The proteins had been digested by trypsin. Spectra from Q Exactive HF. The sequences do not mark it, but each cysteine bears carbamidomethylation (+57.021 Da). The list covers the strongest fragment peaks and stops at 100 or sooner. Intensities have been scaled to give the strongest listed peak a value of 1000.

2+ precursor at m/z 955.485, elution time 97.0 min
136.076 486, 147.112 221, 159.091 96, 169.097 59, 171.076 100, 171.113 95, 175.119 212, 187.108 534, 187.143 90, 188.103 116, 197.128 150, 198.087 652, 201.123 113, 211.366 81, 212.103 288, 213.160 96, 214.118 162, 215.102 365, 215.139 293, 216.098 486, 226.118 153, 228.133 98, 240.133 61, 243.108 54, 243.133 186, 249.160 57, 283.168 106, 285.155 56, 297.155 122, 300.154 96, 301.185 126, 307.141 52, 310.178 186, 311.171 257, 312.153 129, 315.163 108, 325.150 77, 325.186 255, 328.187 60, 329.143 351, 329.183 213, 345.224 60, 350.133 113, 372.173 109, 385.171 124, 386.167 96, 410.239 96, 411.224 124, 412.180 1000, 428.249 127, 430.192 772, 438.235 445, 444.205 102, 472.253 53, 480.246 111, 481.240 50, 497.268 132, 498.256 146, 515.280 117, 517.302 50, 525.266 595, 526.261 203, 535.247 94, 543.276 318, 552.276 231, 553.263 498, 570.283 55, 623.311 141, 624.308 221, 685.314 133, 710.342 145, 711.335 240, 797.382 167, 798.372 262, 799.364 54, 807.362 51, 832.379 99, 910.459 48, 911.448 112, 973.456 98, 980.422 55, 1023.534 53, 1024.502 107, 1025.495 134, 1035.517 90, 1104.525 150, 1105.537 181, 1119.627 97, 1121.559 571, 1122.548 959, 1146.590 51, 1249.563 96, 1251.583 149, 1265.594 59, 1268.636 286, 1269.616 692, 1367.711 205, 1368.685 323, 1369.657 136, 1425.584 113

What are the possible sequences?
DVNTLVFPNLSSANGAYK
Certainty: 99%

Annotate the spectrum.
136.076 [Y immonium] | 147.112 [y(1)] | 187.108 [a(2)] | 215.102 [b(2)] | 243.108 [int. ANG] | 297.155 [int. VNT-H2O] | 310.178 [y(2)] | 311.171 [int. NTL-H2O] | 315.163 [int. VNT] | 325.186 [int. PNL] | 329.143 [b(3)] | 329.183 [int. NTL] | 412.180 [b(4)-H2O] | 428.249 [int. VNTL] | 430.192 [b(4)] | 438.235 [y(4)] | 472.253 [int. FPNL] | 515.280 [a(5)] | 525.266 [b(5)-H2O] | 535.247 [y(5)-NH3] | 543.276 [b(5)] | 552.276 [y(5)] | 570.283 [int. PNLSSA] | 623.311 [y(6)] | 710.342 [y(7)] | 797.382 [y(8)] | 910.459 [y(9)] | 1024.502 [y(10)] | 1104.525 [y(11)-NH3] | 1105.537 [y(11)-NH3 iso1] | 1121.559 [y(11)] | 1251.583 [y(12)-NH3] | 1268.636 [y(12)] | 1367.711 [y(13)]

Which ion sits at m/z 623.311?
The peak at m/z 623.311 comes from y(6), that is, the last 6 residues (ANGAYK), charge 1+.

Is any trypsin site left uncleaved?
No.